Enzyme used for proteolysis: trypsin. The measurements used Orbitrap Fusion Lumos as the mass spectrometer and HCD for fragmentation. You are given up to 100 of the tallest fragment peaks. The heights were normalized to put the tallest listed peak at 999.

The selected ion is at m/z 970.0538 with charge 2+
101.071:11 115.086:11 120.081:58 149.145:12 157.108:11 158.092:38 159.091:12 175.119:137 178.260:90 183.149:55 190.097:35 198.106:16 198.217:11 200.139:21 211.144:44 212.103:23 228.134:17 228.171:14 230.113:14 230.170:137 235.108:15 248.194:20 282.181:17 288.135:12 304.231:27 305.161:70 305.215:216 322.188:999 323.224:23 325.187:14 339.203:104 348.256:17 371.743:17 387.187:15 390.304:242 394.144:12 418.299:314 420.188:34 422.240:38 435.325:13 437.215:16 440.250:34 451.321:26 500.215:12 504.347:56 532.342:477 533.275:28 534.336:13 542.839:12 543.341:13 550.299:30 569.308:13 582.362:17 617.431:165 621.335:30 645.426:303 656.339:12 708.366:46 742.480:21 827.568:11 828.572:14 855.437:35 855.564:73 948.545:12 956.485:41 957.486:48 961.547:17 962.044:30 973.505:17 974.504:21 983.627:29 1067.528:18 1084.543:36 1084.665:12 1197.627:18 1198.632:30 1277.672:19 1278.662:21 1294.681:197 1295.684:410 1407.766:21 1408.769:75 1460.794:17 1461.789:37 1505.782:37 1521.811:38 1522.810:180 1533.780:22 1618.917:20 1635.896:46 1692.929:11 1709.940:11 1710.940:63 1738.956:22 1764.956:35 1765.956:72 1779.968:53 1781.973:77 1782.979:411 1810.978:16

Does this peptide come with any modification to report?
Yes, the peptide is modified: a TMTpro tag on the N-terminus and deamidation on N12.

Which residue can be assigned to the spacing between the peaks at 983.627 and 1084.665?
Subtraction gives 101.038, which matches the residue mass of threonine (T) (101.048).

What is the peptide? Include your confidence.
[+304.2071]-INLPIQTFSALN[+0.9840]FR, probability 99%

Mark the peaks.
imm. Q 101.071, imm. F 120.081, y1-H2O 157.108, y1-NH3 158.092, y1 175.119, int LP-CO 183.149, int NL-CO 200.139, int LP 211.144, int QT-H2O 212.103, int NL 228.134, int QT 230.113, int FS 235.108, y2-NH3 305.161, whole tag 305.215, y2 322.188, int NLP 325.187, int PIQ 339.203, int SALN[+0.9840] 387.187, a1 390.304, b1 418.299, y3-NH3 420.188, y3 437.215, int PIQT 440.250, a2 504.347, b2 532.342, y4-NH3 533.275, y4 550.299, a3 617.431, y5 621.335, b3 645.426, y6 708.366, b4 742.480, a5 827.568, y7 855.437, b5 855.564, y8 956.485, y8 isotope 957.486, p-NH3++ 961.547, p-NH3++ isotope 962.044, b6 983.627, y9 1084.543, b7 1084.665, y10 1197.627, y11 1294.681, y12 1407.766, y13 1521.811

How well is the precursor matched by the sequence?
Theoretical m/z 970.0522; mass error +1.6 ppm.

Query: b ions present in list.
b1, b2, b3, b4, b5, b6 and b7.

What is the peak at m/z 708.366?
The ion y6 gives the peak at m/z 708.366; it corresponds to the last 6 residues (SALNFR), charge 1+.

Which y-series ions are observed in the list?
y1, y2, y3, y4, y5, y6, y7, y8, y9, y10, y11, y12 and y13.